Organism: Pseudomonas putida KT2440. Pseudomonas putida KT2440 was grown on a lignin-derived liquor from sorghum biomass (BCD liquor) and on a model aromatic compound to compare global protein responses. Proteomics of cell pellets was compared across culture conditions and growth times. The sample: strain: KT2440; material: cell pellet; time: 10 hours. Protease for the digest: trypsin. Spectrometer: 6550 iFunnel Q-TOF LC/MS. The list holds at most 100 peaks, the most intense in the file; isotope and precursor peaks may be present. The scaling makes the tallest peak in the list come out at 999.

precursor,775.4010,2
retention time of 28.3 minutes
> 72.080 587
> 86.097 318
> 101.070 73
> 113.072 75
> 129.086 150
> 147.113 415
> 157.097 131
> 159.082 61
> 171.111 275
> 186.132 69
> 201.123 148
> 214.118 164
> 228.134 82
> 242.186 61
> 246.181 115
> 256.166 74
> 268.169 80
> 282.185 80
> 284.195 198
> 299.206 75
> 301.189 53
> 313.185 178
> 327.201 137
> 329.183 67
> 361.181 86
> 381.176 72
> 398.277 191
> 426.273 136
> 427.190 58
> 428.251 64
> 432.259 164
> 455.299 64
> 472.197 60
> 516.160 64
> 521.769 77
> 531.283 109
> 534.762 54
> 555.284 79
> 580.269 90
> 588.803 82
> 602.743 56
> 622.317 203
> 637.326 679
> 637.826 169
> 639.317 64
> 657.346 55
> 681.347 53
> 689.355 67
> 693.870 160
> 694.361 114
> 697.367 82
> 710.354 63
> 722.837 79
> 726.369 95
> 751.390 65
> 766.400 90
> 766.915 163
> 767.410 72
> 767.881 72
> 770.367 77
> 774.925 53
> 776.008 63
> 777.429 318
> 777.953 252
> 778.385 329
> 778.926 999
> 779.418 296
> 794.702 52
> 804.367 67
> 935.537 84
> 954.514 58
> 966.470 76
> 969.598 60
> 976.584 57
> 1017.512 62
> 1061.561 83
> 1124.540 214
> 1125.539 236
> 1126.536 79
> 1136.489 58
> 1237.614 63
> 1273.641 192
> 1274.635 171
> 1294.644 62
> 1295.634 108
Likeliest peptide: VGVGLGTNYEQWVK
P(correct): 99%
Other contenders: none
Modified residues: none
Formula: C71H108N18O21
Calculated mass: 1548.7936 Da
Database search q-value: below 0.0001
Source protein: Periplasmic cystine-binding protein (fliY, Q88RA6)
Taxon: Pseudomonas putida
Precursor neutral mass: 1548.787 Da
Order not fixed by the main ion series: V1-G2, G6-T7, N8-Y9, E10-Q11
Explained peaks:
m/z 147.113: y1 +K
m/z 246.181: y2 +V
m/z 432.259: y3 +W
m/z 689.355: y5 +EQ
m/z 966.470: y7 +NY
m/z 1124.540: y9 +GT
m/z 1237.614: y10 +L
m/z 1294.644: y11 +G
m/z 697.367: y12^2 +V
m/z 157.097: b2 +VG
m/z 256.166: b3 +V
m/z 313.185: b4 +G
m/z 426.273: b5 +L
m/z 639.317: y11-NH3^2
m/z 681.347: b8-NH3
m/z 398.277: a5
m/z 766.400: p-H2O^2
m/z 214.118: GVG internal
m/z 228.134: GLG internal
m/z 327.201: GVGL internal
m/z 329.183: GLGT internal
m/z 72.080: Imm-V
m/z 86.097: Imm-L/I
m/z 101.070: Imm-Q
m/z 1125.539: y9 13C
m/z 1126.536: y9 13C2